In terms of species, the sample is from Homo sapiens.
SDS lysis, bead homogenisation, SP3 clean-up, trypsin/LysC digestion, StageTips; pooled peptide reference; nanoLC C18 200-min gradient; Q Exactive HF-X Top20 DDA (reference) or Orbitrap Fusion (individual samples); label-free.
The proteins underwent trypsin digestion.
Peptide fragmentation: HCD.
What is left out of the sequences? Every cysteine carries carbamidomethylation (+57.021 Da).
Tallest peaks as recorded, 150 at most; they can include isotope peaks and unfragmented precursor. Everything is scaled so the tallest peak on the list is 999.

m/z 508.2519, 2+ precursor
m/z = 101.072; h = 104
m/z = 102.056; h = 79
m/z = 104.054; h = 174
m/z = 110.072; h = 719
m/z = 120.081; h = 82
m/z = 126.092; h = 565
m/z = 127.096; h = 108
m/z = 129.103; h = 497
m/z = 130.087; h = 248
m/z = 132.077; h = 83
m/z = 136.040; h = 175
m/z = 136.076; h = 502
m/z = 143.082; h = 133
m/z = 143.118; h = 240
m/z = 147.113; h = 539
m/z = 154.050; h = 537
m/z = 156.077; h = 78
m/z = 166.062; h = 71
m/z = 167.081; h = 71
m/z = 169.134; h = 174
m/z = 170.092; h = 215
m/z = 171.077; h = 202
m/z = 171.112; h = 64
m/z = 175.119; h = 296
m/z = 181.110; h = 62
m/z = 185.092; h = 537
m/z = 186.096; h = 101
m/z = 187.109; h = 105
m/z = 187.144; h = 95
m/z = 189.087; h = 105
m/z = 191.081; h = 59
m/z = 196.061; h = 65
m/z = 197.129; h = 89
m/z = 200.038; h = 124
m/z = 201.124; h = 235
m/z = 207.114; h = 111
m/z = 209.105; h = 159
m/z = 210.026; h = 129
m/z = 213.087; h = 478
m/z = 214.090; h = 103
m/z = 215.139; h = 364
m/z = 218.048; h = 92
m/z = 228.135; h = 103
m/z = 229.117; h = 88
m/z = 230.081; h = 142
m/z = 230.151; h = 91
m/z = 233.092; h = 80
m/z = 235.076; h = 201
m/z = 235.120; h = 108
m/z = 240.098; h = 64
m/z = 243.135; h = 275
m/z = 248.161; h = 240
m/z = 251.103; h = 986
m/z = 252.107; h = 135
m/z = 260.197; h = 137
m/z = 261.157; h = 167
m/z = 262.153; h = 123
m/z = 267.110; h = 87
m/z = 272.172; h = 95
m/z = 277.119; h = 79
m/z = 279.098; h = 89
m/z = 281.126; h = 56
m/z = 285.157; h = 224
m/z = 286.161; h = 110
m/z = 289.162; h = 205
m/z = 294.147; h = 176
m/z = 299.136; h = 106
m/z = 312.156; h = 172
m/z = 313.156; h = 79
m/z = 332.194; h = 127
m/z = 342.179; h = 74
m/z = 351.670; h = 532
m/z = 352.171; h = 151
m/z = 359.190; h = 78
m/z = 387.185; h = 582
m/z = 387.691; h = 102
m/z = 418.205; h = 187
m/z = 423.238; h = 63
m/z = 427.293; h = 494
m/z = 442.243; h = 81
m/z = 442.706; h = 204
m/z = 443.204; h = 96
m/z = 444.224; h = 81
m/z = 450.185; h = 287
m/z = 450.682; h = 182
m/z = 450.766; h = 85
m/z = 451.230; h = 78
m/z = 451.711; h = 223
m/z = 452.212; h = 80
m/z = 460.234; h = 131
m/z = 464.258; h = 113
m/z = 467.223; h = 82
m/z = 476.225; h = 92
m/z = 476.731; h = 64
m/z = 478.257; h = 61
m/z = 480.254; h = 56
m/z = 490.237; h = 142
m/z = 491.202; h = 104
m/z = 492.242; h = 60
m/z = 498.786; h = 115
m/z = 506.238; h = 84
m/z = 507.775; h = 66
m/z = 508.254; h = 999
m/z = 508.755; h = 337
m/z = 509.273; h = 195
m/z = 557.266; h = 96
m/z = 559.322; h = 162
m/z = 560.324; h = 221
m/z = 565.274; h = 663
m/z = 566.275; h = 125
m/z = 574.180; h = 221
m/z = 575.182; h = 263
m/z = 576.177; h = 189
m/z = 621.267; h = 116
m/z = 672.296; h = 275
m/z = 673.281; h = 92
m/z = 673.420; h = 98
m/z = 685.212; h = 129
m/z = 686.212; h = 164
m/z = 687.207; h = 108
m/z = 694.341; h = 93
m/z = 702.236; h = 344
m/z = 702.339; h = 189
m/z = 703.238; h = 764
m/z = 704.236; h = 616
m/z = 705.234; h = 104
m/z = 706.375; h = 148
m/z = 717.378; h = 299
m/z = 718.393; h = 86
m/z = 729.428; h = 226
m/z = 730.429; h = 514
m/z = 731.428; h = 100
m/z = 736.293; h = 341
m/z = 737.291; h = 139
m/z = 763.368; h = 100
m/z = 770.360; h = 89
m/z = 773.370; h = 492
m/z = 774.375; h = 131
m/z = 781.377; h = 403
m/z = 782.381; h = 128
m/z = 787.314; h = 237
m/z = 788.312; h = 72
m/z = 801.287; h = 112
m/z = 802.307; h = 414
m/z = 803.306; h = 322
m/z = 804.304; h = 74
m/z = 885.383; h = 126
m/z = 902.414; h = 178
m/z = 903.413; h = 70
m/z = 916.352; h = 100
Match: IEAHFENR - 0.99
Modified residues: none | Monoisotopic mass: 1014.4883 Da | Precursor mass error: +0.9 ppm | Bond coverage: 7 of 7 | Neutral mass: 1014.489 Da | Termini: one end was not made by the enzyme | Order not fixed by the main ion series: none
Fragment ions:
precursor 2+ 508.254
imm H 110.072
y4 565.274
y6 2+ 387.185
y5 2+ 351.670
y6 773.370
a2 215.139
precursor 2+ isotope 508.755
y1 175.119
b2 243.135
y7 2+ 451.711
y2 289.162
y7-H2O 2+ 442.706
y5 702.339
y3 418.205
y7 902.414
y5 2+ isotope 352.171
y6 isotope 774.375
y7-NH3 885.383
y4 isotope 566.275
y6 2+ isotope 387.691
y7-H2O 2+ isotope 443.204
imm F 120.081
y7 2+ isotope 452.212
imm E 102.056
b4 451.230
y7 isotope 903.413
a4 423.238